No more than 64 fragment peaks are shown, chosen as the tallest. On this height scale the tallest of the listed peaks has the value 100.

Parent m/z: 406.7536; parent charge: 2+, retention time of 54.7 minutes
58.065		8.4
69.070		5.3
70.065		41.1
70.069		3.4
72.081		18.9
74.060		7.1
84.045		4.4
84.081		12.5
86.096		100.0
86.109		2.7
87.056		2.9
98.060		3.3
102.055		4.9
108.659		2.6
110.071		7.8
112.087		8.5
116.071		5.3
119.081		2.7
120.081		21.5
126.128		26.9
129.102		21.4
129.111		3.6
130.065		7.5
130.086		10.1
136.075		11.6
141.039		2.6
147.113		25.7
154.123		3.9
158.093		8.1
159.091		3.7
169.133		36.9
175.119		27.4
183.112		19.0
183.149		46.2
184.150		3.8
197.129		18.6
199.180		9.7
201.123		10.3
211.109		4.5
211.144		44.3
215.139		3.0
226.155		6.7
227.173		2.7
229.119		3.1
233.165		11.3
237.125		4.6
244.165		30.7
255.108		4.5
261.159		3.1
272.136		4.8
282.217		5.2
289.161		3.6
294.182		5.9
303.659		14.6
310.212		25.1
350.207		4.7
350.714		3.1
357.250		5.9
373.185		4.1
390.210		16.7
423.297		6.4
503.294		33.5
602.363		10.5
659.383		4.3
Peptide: PLVLTNR
Match confidence: confident
Calculated mass: 811.4916 Da; Intensity explained: 53%; Bond coverage: 5 of 6; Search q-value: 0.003; Protein match: Serine incorporator 1 (SERINC1, Q9NRX5); Protein positions: 444-450; Cleavage: one end was not made by the enzyme; Residues whose order the peaks leave open: P1-L2
Fragment ions: 70.07 imm P, 72.08 imm V, 74.06 imm T, 86.10 imm L/I, 87.06 imm N, 112.09 imm R-NH3, 158.09 y1-NH3, 175.12 y1, 183.15 a2, 184.15 a2 isotope, 197.13 internal LT-H2O, 211.14 b2, 215.14 internal LT, 272.14 y2-NH3, 282.22 a3, 289.16 y2, 310.21 b3, 373.19 y3-NH3, 390.21 y3, 423.30 b4, 503.29 y4, 602.36 y5

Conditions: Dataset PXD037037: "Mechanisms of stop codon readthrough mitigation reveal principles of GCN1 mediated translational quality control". The study's record names Caenorhabditis elegans and Homo sapiens. The digesting enzyme was trypsin. Acquired on Q Exactive HF with HCD.